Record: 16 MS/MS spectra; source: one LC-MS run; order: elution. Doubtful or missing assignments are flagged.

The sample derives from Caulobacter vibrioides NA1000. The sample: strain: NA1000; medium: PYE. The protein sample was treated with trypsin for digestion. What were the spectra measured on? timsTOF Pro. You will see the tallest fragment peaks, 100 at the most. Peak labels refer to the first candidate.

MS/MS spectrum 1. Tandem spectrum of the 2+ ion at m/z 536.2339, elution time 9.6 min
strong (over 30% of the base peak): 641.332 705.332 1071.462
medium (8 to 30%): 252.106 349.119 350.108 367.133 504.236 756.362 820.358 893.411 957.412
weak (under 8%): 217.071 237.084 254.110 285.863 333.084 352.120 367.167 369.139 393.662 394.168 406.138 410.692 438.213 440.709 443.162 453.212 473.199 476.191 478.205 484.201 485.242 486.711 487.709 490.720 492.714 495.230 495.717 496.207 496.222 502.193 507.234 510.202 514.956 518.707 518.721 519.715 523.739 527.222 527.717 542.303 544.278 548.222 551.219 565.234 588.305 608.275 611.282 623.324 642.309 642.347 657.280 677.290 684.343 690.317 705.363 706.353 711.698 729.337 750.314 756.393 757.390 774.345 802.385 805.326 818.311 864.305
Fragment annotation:
ion	m/z
y4	507.234
y5 +T	608.275
y6 +P	705.332
y7 +D	820.358
y7++	410.692
y8 +H	957.412
b2 +NH	252.106
b3 +D	367.133
b5 +PT	565.234
b7 +QG	750.314
y5-CH4SO	544.278
y6-CH4SO	641.332
y7-CH4SO	756.362
b3-H2O	349.119
b3-NH3	350.108
p-CH4SO++	504.236
p-H2O++	527.222
p-NH3++	527.717
p	1071.462
ID: NHDPTQGM(+15.99)R - almost certain, 99%
Chemical formula: C41H66N16O16S
Intensity explained: 66%
Protein: Peptide methionine sulfoxide reductase MsrA 1 (msrA1, Q9A9I6)
Protein positions: 120-128
Protein's organism: Caulobacter vibrioides
Observed mass: 1070.453 Da

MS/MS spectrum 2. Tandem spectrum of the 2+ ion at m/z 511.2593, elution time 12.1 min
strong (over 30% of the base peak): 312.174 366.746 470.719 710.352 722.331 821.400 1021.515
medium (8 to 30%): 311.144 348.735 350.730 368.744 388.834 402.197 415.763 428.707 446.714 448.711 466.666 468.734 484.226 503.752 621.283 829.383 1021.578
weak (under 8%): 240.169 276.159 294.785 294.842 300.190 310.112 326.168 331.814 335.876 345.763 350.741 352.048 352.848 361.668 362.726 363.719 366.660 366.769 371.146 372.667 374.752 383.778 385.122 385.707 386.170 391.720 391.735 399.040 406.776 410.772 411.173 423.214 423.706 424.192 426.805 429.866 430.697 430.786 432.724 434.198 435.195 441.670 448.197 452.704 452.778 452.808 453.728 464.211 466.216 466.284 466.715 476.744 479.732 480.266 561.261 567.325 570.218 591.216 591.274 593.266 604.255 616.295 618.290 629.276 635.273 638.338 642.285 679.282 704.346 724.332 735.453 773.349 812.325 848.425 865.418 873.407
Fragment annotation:
ion	m/z
y2 +HR	312.174
y4 +GD	484.226
y5 +H	621.283
y5++	311.144
y6 +T	722.331
y6++	361.668
y7 +V	821.400
b3 +TVV	300.190
b7	710.352
y4-H2O	466.216
y5-NH3	604.255
y7-H2O++	402.197
b8-H2O	829.383
p	1021.515
internal HGD	310.112
ID: TVVTHGDHR - almost certain, 98%
Chemical formula: C42H68N16O14
Intensity explained: 39%
Protein: 3-phosphoshikimate 1-carboxyvinyltransferase (aroA, B8H6A8)
Protein positions: 390-398
Protein's organism: Caulobacter vibrioides
Observed mass: 1020.504 Da

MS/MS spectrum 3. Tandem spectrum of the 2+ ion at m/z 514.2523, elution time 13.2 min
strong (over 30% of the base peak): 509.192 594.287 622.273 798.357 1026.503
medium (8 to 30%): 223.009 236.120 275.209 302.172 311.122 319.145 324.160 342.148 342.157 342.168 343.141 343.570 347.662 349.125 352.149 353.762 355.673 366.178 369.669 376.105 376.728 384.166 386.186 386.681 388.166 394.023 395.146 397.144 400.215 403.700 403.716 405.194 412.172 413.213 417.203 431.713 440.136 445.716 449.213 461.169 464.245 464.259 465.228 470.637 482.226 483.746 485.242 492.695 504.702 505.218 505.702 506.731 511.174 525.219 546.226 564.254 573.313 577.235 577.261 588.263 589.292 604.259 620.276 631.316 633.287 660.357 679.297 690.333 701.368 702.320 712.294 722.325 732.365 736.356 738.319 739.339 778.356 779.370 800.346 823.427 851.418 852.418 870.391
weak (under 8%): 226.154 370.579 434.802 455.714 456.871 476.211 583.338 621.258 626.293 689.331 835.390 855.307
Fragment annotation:
ion	m/z
y5	564.254
y7 +PH	798.357
b4	464.259
b6++ +C(+57.02)N	369.669
b7 +I	851.418
y5-H2O	546.226
y6-H2O++	342.148
b7-H2O++	417.203
b8-H2O++	445.716
a7	823.427
ID: TKPHC(+57.02)NIGT - highly likely, 90%
Chemical formula: C42H70N14O14S
Intensity explained: 17%
Protein: Elongation factor Tu (tufA, Q99QM0)
Protein positions: 9-17
Protein's organism: Caulobacter vibrioides
Observed mass: 1026.490 Da

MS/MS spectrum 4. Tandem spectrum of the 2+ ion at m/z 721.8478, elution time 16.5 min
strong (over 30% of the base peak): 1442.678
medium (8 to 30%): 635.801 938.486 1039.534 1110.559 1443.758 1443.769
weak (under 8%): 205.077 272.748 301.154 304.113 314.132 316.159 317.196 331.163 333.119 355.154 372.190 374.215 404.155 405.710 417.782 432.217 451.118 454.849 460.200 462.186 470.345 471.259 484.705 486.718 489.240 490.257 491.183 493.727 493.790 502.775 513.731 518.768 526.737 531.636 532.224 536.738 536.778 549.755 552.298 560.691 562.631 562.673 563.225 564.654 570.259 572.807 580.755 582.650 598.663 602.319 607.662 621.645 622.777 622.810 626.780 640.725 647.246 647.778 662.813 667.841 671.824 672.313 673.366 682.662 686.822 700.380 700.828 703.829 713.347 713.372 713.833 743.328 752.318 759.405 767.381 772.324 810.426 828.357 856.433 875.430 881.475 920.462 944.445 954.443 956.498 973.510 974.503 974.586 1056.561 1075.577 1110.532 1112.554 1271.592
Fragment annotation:
ion	m/z
y3 +AAR	317.196
y4 +D	432.217
y5 +G	489.240
y6 +I	602.319
y7 +A	673.366
y8 +H	810.426
y8++	405.710
y9 +A	881.475
y10 +G	938.486
y11 +T	1039.534
y12 +A	1110.559
y13++ +C(+57.02)	635.801
b3 +TAC(+57.02)	333.119
b4 +A	404.155
b10	954.443
y10-H2O	920.462
y14-NH3++	662.813
b8-H2O	752.318
p	1442.678
ID: TAC(+57.02)ATGAHAIGDAAR - almost certain, 99%
Chemical formula: C57H95N21O21S
Intensity explained: 47%
Protein: 3-oxoacyl-[acyl-carrier-protein] synthase 2 (CCNA_01750, A0A0H3CA77)
Protein positions: 175-189
Protein's organism: Caulobacter vibrioides
Observed mass: 1441.681 Da

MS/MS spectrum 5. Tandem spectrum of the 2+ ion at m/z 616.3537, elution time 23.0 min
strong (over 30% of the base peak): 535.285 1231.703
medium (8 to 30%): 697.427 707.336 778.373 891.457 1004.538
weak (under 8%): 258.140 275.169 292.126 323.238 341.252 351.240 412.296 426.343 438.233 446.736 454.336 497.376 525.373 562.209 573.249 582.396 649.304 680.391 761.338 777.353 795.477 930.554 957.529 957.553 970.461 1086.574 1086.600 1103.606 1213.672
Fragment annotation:
ion	m/z
y2 +QK	275.169
y3 +Y	438.233
y4 +P	535.285
y6 +GD	707.336
y7 +A	778.373
y8 +L	891.457
y9 +I	1004.538
y10 +V	1103.606
b3 +KVI	341.252
b4 +L	454.336
b5 +A	525.373
b6 +G	582.396
b7 +D	697.427
b9 +PY	957.529
y2-NH3	258.140
y7-NH3	761.338
y10-NH3	1086.574
b3-H2O	323.238
b7-NH3	680.391
a4	426.343
a5	497.376
p	1231.703
internal YQ	292.126
ID: KVILAGDPYQK - almost certain, 99%
Chemical formula: C57H94N14O16
Intensity explained: 92%
Protein: Ferrochelatase (hemH, B8GW40)
Protein positions: 198-208
Protein's organism: Caulobacter vibrioides
Observed mass: 1230.693 Da

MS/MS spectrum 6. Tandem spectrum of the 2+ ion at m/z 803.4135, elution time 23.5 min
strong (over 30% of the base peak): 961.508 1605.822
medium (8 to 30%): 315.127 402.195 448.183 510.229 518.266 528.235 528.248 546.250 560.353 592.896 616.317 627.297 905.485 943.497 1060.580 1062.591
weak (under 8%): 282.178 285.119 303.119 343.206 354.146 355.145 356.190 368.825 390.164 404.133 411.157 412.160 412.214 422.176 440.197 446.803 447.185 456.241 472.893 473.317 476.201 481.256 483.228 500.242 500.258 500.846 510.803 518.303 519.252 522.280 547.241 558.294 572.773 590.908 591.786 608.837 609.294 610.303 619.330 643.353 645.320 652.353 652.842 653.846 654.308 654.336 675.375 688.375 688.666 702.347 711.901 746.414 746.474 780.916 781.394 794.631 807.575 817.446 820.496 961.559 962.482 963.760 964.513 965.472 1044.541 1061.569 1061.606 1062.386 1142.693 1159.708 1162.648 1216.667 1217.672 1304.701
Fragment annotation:
ion	m/z
y3 +LK(+57.02)R	473.317
y4 +S	560.353
y5 +D	675.375
y6 +A	746.414
y7 +A	817.446
y9 +GS	961.508
y9++	481.256
y10 +V	1060.580
y12 +GV	1216.667
y12++	608.837
y13++ +S	652.353
b5	390.164
b6 +G	447.185
b7 +V	546.250
b8 +V	645.320
b9 +G	702.347
y2-NH3	343.206
y9-H2O	943.497
y10-NH3++	522.280
y13-H2O++	643.353
b4-H2O	285.119
b7-H2O	528.235
p	1605.822
ID: SGSASGVVGSAADSLK(+57.02)R - more likely than not, 70%
Observed mass: 1604.812 Da

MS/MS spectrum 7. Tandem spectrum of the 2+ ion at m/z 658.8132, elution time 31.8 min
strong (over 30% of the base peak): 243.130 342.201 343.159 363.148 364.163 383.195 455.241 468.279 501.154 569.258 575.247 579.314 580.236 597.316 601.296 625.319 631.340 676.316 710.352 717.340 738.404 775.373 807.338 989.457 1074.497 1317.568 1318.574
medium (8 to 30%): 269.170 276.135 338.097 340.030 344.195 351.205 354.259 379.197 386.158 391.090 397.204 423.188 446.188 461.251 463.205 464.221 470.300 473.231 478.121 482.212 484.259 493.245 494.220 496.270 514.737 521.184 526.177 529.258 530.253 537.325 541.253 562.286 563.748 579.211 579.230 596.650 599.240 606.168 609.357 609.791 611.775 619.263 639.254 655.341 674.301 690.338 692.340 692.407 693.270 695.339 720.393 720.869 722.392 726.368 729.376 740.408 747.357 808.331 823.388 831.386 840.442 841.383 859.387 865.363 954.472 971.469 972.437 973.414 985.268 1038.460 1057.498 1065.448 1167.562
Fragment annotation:
ion	m/z
y3 +QSE	363.148
y5 +TD	579.230
y7 +DI	807.338
y10 +PGI	1074.497
b2 +IE	243.130
b4 +PG	397.204
b6 +ID	625.319
b7 +I	738.404
b9 +TD	954.472
y6-H2O	674.301
b4-H2O	379.197
b7-H2O	720.393
ID: IEPGIDITDQSE - more likely than not, 70%
Observed mass: 1315.612 Da

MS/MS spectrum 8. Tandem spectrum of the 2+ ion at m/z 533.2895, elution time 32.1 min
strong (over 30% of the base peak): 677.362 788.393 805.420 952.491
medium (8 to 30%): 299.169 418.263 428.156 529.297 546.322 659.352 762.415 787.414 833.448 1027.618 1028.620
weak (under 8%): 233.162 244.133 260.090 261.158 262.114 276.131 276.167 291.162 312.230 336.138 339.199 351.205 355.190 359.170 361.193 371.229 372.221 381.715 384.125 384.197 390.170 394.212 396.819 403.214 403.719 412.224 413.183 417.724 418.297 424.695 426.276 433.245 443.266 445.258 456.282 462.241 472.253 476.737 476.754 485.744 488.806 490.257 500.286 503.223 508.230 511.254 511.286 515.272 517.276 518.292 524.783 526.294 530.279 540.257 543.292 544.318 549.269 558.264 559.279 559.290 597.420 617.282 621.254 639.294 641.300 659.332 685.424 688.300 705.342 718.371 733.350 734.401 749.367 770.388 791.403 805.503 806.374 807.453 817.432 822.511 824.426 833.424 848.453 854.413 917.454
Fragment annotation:
ion	m/z
y4	418.263
y5 +Q	546.322
y6 +M	677.362
y7 +Q	805.420
y7++	403.214
y8 +F	952.491
y8++	476.754
b2 +IF	261.158
b6	705.342
y5-NH3	529.297
y6-H2O	659.352
y7-H2O	787.414
y7-NH3	788.393
y7-H2O++	394.212
a2	233.162
p-NH3++	524.783
internal FQ	276.131
internal QGL	299.169
ID: IFQMQGLTK - almost certain, 99%
Chemical formula: C48H80N12O13S
Intensity explained: 56%
Protein: Energy-dependent translational throttle protein EttA (ettA, A0A0H3CA59)
Protein positions: 6-14
Protein's organism: Caulobacter vibrioides
Observed mass: 1064.564 Da

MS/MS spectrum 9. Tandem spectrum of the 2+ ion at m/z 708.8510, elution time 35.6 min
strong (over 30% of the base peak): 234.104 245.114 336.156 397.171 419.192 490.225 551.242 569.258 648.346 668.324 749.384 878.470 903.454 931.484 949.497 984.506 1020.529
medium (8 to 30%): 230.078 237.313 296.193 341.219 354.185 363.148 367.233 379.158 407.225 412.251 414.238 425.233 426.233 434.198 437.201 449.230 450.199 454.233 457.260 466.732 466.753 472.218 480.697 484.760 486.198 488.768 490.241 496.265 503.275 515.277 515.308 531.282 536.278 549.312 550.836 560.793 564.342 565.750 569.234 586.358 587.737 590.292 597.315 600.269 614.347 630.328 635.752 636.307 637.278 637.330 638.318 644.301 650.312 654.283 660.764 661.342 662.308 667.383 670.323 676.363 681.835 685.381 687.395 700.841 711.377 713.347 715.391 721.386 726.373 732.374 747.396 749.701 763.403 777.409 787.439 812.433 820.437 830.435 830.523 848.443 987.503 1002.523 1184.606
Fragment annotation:
ion	m/z
y2 +TN	234.104
y3 +Y	397.171
y5 +TA	569.258
y6 +V	668.324
b3 +AYT	336.156
b4 +T	437.201
b6 +AQ	636.307
b7 +L	749.384
b8 +V	848.443
b9 +T	949.497
b10 +A	1020.529
y3-H2O	379.158
y4-H2O	450.199
y5-H2O	551.242
y6-H2O	650.312
y7-H2O	763.403
b4-H2O	419.192
b5-H2O	490.225
b8-H2O	830.435
b9-H2O	931.484
b10-H2O	1002.523
a7	721.386
internal QLV	341.219
ID: AYTTAQLVTAYTN - almost certain, 99%
Chemical formula: C63H97N15O22
Intensity explained: 38%
Protein: S-layer protein (rsaA, P35828)
Protein positions: 2-14
Protein's organism: Caulobacter vibrioides
Observed mass: 1415.687 Da

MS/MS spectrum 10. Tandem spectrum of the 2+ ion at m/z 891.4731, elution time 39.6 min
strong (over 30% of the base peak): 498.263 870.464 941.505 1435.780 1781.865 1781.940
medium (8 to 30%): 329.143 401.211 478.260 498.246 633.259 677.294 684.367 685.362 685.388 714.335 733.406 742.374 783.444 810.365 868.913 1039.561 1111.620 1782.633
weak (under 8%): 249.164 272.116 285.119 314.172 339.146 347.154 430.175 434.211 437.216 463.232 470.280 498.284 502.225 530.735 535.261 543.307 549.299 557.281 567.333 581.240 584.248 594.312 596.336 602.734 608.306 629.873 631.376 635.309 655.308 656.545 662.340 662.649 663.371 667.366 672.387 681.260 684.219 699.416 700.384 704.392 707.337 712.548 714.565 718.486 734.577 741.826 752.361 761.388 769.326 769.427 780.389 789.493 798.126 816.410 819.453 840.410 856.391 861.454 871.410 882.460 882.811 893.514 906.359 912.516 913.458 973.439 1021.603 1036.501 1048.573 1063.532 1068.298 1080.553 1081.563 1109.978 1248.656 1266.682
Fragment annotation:
ion	m/z
y3 +EPR	401.211
y4 +P	498.263
y6 +SV	684.367
y7 +V	783.444
y8 +S	870.464
y9 +A	941.505
y11 +AV	1111.620
y14 +PLN	1435.780
y16++ +TT	819.453
b4	347.154
b8	742.374
b4-H2O	329.143
b12-H2O	1080.553
b12-NH3	1081.563
b14-H2O	1266.682
p-H2O++	882.460
p	1781.940
ID: GSTTPLNAVASVSVPEPR - almost certain, 99%
Chemical formula: C76H128N22O27
Intensity explained: 47%
Protein: Ribosome-recycling factor (frr, B8GWS0)
Protein positions: 49-66
Protein's organism: Caulobacter vibrioides
Observed mass: 1780.932 Da

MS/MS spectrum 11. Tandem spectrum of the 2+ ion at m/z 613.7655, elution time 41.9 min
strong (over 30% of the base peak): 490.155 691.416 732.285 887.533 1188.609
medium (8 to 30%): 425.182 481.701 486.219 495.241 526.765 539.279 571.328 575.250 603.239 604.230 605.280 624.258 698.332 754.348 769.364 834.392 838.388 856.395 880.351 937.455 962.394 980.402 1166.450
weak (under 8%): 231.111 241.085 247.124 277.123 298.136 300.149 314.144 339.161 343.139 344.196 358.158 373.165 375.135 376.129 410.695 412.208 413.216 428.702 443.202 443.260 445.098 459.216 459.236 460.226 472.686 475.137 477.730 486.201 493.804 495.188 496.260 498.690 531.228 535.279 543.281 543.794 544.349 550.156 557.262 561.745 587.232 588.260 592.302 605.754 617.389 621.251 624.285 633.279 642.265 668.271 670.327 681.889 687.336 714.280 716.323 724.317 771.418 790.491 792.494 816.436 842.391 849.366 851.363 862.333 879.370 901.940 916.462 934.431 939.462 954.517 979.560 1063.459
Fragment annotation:
ion	m/z
y2 +VE	247.124
y4 +FT	495.241
y5 +E	624.285
b3 +DMQ	375.135
b4 +D	490.155
b5 +I	603.239
b6 +E	732.285
b7 +F	879.370
b8 +T	980.402
y7-H2O	834.392
b6-H2O	714.280
b7-NH3	862.333
b8-H2O	962.394
a5	575.250
a7	851.363
internal DIE	358.158
internal QDIE	486.219
ID: DMQDIEFTVE - almost certain, 99%
Chemical formula: C52H79N11O21S
Intensity explained: 28%
Protein: Pyruvate, phosphate dikinase (CCNA_01538, A0A0H3C7L8)
Protein positions: 340-349
Protein's organism: Caulobacter vibrioides
Observed mass: 1225.516 Da

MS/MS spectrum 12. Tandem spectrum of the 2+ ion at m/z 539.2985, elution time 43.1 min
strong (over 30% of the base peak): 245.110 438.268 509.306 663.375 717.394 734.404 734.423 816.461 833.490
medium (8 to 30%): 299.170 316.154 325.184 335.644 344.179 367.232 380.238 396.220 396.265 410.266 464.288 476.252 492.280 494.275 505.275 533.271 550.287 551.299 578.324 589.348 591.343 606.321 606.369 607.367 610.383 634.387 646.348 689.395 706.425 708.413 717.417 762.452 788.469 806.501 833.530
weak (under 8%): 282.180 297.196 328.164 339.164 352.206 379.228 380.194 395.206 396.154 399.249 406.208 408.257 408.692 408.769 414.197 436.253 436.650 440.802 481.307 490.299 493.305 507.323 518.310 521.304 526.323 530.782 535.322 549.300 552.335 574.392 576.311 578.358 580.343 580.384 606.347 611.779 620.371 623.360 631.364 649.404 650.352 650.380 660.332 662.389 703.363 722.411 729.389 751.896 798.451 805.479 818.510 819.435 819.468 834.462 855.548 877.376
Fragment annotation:
ion	m/z
y2 +PE	245.110
y3 +V	344.179
b5	436.253
b6 +N	550.287
b7 +L	663.375
b8 +A	734.423
b9 +V	833.490
y8-H2O	834.462
b6-NH3	533.271
b7-NH3	646.348
b8-NH3	717.394
b9-NH3	816.461
a5	408.257
p-NH3++	530.782
internal APL	282.180
internal NLA	299.170
internal PLN	325.184
internal PAPL	379.228
internal APLN	396.220
internal PLNL	438.268
internal PLNLA	509.306
ID: GPAPLNLAVPE - about even, 45%
Observed mass: 1076.582 Da

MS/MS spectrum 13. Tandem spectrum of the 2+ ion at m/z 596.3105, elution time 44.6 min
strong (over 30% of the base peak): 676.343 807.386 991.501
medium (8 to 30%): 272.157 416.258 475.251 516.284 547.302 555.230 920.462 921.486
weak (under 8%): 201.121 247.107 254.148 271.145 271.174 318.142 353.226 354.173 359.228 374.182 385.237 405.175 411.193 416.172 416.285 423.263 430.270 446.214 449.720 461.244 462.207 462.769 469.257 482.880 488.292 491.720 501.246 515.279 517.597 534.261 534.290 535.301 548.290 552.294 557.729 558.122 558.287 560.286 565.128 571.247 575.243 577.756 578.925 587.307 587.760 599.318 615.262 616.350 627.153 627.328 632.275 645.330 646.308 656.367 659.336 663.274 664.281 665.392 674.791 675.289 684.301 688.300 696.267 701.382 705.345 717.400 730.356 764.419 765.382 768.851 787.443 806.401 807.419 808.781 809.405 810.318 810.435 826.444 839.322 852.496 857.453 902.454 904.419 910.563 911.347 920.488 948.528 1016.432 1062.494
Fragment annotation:
ion	m/z
y4	416.258
y5 +M	547.302
y6 +Q(+0.98)	676.343
y7 +M	807.386
y8 +L	920.462
y9 +A	991.501
b2 +SL	201.121
b3 +A	272.157
b4 +L	385.237
b5 +M	516.284
b6 +Q(+0.98)	645.330
b9 +MGA	904.419
y2-NH3	271.174
b3-H2O	254.148
b6-H2O	627.328
p-H2O++	587.307
ID: SLALMQ(+0.98)MGAIR - almost certain, 99%
Chemical formula: C50H90N14O15S2
Intensity explained: 49%
Protein: Conserved hypothetical membrane protein (CCNA_01724, A0A0H3C8N5)
Protein positions: 92-102
Protein's organism: Caulobacter vibrioides
Observed mass: 1190.606 Da

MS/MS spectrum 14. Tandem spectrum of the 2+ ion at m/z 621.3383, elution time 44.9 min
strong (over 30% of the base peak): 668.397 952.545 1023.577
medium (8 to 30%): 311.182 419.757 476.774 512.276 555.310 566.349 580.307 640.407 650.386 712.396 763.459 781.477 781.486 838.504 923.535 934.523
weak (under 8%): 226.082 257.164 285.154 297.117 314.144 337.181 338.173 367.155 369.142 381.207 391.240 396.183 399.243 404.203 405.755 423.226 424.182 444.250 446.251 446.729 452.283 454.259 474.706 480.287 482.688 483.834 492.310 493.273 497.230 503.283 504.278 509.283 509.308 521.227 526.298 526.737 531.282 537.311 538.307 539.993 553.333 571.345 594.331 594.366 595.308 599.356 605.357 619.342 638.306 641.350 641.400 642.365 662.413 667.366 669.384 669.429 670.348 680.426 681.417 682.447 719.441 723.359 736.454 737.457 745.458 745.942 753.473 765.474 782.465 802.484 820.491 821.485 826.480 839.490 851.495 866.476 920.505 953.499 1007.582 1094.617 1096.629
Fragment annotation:
ion	m/z
b6	555.310
b7 +L	668.397
b8 +L	781.477
b9 +G	838.504
b10 +N	952.545
b11 +A	1023.577
b12 +A	1094.617
y7-NH3	670.348
b4-H2O	381.207
b5-H2O	480.287
b6-H2O	537.311
b7-H2O	650.386
b8-H2O	763.459
b9-H2O	820.491
b10-H2O	934.523
internal LGN	285.154
internal GNAA	314.144
ID: TPISVGLLGNAAE - almost certain, 98%
Chemical formula: C54H92N14O19
Intensity explained: 47%
Protein: Urocanate hydratase (hutU, B8H2R9)
Protein positions: 232-244
Protein's organism: Caulobacter vibrioides
Observed mass: 1240.662 Da

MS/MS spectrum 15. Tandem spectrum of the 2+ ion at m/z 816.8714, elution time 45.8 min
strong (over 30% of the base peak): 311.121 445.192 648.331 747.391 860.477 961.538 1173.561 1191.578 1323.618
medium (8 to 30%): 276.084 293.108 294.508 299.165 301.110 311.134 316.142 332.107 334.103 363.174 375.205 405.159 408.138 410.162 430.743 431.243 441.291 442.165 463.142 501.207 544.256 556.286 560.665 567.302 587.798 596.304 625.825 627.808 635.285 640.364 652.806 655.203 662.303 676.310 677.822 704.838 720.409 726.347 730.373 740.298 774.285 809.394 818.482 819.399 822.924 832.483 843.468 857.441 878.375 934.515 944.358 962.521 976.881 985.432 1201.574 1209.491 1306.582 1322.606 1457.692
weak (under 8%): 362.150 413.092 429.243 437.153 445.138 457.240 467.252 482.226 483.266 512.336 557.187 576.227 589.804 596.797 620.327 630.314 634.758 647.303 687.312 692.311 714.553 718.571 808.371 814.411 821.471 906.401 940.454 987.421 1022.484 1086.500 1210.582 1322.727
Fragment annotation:
ion	m/z
y2 +YE	311.121
y3 +M	442.165
y4 +D	557.187
y8	985.432
b3 +HPQ	363.174
b5 +VW	648.331
b6 +V	747.391
b7 +L	860.477
b7++	430.743
b8 +T	961.538
b10 +DD	1191.578
b10++	596.304
b11 +M	1322.606
y2-H2O	293.108
b5-H2O	630.314
b6-NH3	730.373
b10-H2O	1173.561
b11-H2O++	652.806
a5	620.327
a7	832.483
p-NH3++	808.371
internal TDD	332.107
internal LTDD	445.192
ID: HPQVWVLTDDMYE - almost certain, 99%
Chemical formula: C74H105N17O23S
Intensity explained: 46%
Protein: Aminotransferase (CCNA_01603, A0A0H3C8I0)
Protein positions: 196-208
Protein's organism: Caulobacter vibrioides
Observed mass: 1631.728 Da

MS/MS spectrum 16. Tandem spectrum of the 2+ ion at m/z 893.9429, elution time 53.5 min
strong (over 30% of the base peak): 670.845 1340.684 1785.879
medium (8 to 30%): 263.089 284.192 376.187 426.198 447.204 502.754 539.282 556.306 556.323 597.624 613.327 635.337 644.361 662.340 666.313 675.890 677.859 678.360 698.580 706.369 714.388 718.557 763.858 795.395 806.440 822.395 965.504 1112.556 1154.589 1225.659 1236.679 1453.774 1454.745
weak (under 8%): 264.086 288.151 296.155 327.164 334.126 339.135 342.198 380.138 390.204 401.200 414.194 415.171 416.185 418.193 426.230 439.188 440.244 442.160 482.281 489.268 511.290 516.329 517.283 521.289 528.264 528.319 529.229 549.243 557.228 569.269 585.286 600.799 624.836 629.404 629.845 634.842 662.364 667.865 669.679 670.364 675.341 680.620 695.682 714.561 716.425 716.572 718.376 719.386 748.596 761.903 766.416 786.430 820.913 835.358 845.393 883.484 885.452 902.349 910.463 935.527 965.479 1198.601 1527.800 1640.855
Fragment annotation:
ion	m/z
y2 +DE	263.089
y3 +A	334.126
y4 +L	447.204
y7 +FLD	822.395
b3 +SVT	288.151
b8	795.395
b10 +GL	965.504
b11 +F	1112.556
b12 +L	1225.659
b12++	613.327
b13 +D	1340.684
b13++	670.845
b14 +L	1453.774
b4-H2O	327.164
b5-H2O	426.230
b14-H2O++	718.376
internal FLD	376.187
internal LFLD	489.268
ID: SVTGVVDHGLFLDLADE - almost certain, 99%
Chemical formula: C79H123N19O28
Intensity explained: 31%
Protein: Ribose-5-phosphate isomerase A (rpiA, B8GYT0)
Protein positions: 197-213
Protein's organism: Caulobacter vibrioides
Observed mass: 1785.871 Da